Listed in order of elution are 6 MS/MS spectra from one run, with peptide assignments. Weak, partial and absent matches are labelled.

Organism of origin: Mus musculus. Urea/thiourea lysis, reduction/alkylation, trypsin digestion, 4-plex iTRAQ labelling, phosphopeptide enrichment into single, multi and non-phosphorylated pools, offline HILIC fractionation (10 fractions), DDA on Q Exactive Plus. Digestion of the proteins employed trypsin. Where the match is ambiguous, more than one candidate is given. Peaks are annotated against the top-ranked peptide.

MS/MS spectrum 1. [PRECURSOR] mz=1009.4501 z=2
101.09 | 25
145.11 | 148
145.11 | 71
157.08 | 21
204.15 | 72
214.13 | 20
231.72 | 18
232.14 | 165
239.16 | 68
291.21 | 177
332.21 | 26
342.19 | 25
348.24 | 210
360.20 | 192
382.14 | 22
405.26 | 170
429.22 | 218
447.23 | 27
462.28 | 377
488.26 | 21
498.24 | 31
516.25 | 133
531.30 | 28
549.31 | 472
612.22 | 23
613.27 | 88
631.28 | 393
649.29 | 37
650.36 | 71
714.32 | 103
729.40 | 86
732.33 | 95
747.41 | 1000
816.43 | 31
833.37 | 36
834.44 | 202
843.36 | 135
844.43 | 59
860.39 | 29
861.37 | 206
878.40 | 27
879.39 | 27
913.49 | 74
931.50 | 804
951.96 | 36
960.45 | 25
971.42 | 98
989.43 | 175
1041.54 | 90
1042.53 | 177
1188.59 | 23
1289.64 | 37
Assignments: 747.41 y7, 931.50 y9, 549.31 y5, 631.28 b5-H3PO4, 462.28 y4, 429.22 b3-H2O, 348.24 y2, 861.37 b7-H3PO4, 834.44 y8, 360.20 b2, 1042.53 y10-NH3, 291.21 y1, 989.43 b8-H3PO4, 405.26 y3, 232.14 b1, 145.11 intact tag, 516.25 b4-H3PO4, 732.33 b6-H3PO4, 1041.54 y10-H2O, 729.40 y7-H2O, 913.49 y9-H2O, 204.15 a1, 650.36 y6, 1289.64 y12, 816.43 y8-H2O, 531.30 y5-H2O, 447.23 b3, 332.21 a2, 960.45 precursor-H3PO4²⁺, 342.19 b2-H2O, 1188.59 y11
What it could be: {"[iTRAQ4plex]-SQSS[Phospho]DTEQPSPTSGGGK[iTRAQ4plex]": "85%", "[iTRAQ4plex]-SQSSDT[Phospho]EQPSPTSGGGK[iTRAQ4plex]": "10%", "[iTRAQ4plex]-SQS[Phospho]SDTEQPSPTSGGGK[iTRAQ4plex]": "5%"}
Modified residues: an iTRAQ 4-plex tag on the N-terminus, phosphorylation on S4 and an iTRAQ 4-plex tag on K17; Cleavages seen: 14 of 16; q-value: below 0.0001; Organism: Mus musculus

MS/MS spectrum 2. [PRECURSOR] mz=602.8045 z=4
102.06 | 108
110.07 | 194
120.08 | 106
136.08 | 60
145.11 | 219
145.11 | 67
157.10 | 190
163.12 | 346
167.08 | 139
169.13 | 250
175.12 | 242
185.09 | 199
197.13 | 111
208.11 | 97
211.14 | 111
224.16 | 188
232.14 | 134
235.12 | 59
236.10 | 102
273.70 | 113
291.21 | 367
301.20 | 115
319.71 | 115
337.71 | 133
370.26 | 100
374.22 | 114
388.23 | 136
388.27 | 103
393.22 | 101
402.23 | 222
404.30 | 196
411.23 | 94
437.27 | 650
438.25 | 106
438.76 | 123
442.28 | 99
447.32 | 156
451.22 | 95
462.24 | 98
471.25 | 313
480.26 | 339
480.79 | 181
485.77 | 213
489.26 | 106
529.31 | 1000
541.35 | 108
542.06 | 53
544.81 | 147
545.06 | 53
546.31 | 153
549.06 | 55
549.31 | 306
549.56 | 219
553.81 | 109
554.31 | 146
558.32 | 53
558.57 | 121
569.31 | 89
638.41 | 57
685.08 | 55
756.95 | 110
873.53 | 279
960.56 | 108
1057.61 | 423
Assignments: 529.31 y8²⁺, 437.27 y6²⁺, 1057.61 y8, 291.21 y1, 873.53 y6, 402.23 b5-H3PO4²⁺, 145.11 intact tag, 224.16 y2²⁺, 480.79 y7²⁺, 447.32 y2, 337.71 b4-H3PO4²⁺, 960.56 y7, 102.06 Imm-E, 451.22 b5²⁺
What it could be: {"[iTRAQ4plex]-TS[Phospho]SK[iTRAQ4plex]ESS[Phospho]PVPSPTLDRK[iTRAQ4plex]": "30%", "[iTRAQ4plex]-T[Phospho]SSK[iTRAQ4plex]ESS[Phospho]PVPSPTLDRK[iTRAQ4plex]": "20%", "[iTRAQ4plex]-TSS[Phospho]K[iTRAQ4plex]ESS[Phospho]PVPSPTLDRK[iTRAQ4plex]": "20%", "[iTRAQ4plex]-TS[Phospho]SK[iTRAQ4plex]ES[Phospho]SPVPSPTLDRK[iTRAQ4plex]": "10%"}

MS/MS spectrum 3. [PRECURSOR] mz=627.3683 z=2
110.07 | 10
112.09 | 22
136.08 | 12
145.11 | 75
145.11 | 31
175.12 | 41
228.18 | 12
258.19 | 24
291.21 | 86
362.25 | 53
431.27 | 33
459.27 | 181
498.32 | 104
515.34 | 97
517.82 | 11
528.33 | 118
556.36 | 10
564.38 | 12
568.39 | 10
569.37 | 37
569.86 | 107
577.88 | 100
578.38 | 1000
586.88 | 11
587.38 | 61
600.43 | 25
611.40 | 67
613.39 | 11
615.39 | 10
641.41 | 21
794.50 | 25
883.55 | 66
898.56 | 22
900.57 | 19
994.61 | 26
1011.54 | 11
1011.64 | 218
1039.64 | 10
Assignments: 578.38 precursor-H3PO4²⁺, 528.33 y4-H3PO4, 498.32 b3-NH3, 515.34 b3, 291.21 y1, 145.11 intact tag, 611.40 b4-NH3, 362.25 y2, 431.27 y3-H3PO4, 794.50 b6-H3PO4, 258.19 b1, 112.09 Imm-R-NH3, 898.56 y7-H3PO4, 641.41 y5-H3PO4
What it could be: {"[iTRAQ4plex]-LTRIPS[Phospho]AK[iTRAQ4plex]": "99%"}
Modified residues: an iTRAQ 4-plex tag on the N-terminus, phosphorylation on S6 and an iTRAQ 4-plex tag on K8; Cleavages seen: 4 of 7; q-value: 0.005; Organism: Mus musculus

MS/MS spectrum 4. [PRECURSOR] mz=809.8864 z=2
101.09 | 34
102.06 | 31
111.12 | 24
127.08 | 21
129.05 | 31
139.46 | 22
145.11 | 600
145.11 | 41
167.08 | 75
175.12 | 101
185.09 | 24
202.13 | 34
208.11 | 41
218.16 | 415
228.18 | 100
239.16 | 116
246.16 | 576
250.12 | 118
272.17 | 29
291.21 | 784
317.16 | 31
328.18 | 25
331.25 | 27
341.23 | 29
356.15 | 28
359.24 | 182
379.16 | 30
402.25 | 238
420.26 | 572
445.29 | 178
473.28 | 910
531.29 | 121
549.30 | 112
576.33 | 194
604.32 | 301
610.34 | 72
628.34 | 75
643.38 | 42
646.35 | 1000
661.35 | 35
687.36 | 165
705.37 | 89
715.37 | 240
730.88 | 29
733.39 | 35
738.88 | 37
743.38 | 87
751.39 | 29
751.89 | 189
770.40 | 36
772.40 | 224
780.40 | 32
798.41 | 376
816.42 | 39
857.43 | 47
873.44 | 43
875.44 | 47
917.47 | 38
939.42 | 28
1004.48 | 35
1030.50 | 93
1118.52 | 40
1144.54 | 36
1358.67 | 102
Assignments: 646.35 y4, 473.28 b3, 291.21 y1, 145.11 intact tag, 246.16 b1, 420.26 y2, 218.16 a1, 604.32 b4, 715.37 y5-H3PO4, 402.25 y2-H2O, 576.33 a4, 359.24 b2, 445.29 a3, 687.36 b5-H2O, 531.29 y3-H2O, 549.30 y3, 705.37 b5, 628.34 y4-H2O, 875.44 b7-H3PO4, 816.42 y6-H3PO4, 917.47 y7-H3PO4, 102.06 Imm-E, 341.23 b2-H2O, 356.15 int(PEE), 331.25 a2
What it could be: {"[iTRAQ4plex]-TLNMTTS[Phospho]PEEK[iTRAQ4plex]": "80%", "[iTRAQ4plex]-TLNMTT[Phospho]SPEEK[iTRAQ4plex]": "15%"}
Organism: Mus musculus

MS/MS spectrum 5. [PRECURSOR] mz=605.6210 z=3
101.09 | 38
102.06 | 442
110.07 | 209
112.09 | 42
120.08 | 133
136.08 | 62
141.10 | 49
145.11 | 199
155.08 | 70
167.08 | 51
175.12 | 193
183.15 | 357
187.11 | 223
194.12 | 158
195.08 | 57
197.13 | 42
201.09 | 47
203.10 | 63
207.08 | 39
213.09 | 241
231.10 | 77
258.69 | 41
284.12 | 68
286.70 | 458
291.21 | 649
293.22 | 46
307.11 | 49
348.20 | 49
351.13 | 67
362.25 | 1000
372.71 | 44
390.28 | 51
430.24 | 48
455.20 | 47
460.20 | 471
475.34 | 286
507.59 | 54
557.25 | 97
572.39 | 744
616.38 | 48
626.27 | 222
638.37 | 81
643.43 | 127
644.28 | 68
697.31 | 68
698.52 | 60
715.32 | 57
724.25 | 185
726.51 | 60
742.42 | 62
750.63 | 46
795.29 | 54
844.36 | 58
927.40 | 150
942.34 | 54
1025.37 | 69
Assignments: 362.25 y2, 572.39 y4, 291.21 y1, 460.20 b3-H3PO4, 286.70 y4²⁺, 102.06 Imm-E, 475.34 y3, 213.09 int(ET-H2O), 145.11 intact tag, 724.25 b5-H2O, 643.43 y5, 557.25 b4-H3PO4, 231.10 int(ET), 1025.37 b8-H2O, 644.28 b5-H3PO4, 203.10 int(ET-CO), 844.36 b7-H3PO4, 715.32 b6-H3PO4, 942.34 b7, 795.29 b6-H2O, 201.09 int(AE)
What it could be: {"[iTRAQ4plex]-DMS[Phospho]PSAETEAPLAK[iTRAQ4plex]": "99%"}
Modified residues: an iTRAQ 4-plex tag on the N-terminus, phosphorylation on S3 and an iTRAQ 4-plex tag on K14; Cleavages seen: 6 of 13; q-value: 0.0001; Organism: Mus musculus

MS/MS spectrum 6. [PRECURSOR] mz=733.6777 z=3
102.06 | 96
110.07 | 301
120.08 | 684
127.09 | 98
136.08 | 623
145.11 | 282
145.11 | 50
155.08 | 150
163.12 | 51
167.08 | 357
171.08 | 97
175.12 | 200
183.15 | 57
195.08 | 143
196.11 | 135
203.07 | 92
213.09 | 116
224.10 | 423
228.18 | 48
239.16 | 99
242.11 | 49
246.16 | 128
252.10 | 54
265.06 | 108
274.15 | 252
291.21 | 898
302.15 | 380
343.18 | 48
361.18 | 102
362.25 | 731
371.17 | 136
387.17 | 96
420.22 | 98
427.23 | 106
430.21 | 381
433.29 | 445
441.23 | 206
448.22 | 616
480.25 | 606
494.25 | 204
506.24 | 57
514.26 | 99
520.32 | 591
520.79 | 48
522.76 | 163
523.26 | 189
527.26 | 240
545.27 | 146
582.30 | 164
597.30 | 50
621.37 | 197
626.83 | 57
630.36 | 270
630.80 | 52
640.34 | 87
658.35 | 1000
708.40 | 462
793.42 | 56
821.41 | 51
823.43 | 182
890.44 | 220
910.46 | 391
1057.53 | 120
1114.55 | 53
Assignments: 658.35 b5, 291.21 y1, 362.25 y2, 120.08 Imm-F, 136.08 Imm-Y, 448.22 b3, 520.32 y4, 708.40 y6, 433.29 y3, 910.46 y8, 430.21 b3-H2O, 302.15 int(PGF), 145.11 intact tag, 630.36 a5, 274.15 b1, 527.26 b4-H2O, 890.44 b7-H3PO4, 621.37 y5, 823.43 y7, 155.08 int(PG), 545.27 b4, 246.16 a1, 1057.53 y9, 265.06 int(S[Phospho]P), 361.18 b2, 420.22 a3, 127.09 int(PG-CO), 102.06 Imm-E, 203.07 int(SD), 640.34 b5-H2O, 793.42 a6, 1114.55 y10, 821.41 b6, 597.30 y11-H2O²⁺, 343.18 b2-H2O
What it could be: {"[iTRAQ4plex]-ESSPLYS[Phospho]PGFSDSTSAAK[iTRAQ4plex]": "99%"}
Modified residues: an iTRAQ 4-plex tag on the N-terminus, phosphorylation on S7 and an iTRAQ 4-plex tag on K18; Cleavages seen: 16 of 17; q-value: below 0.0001; Organism: Mus musculus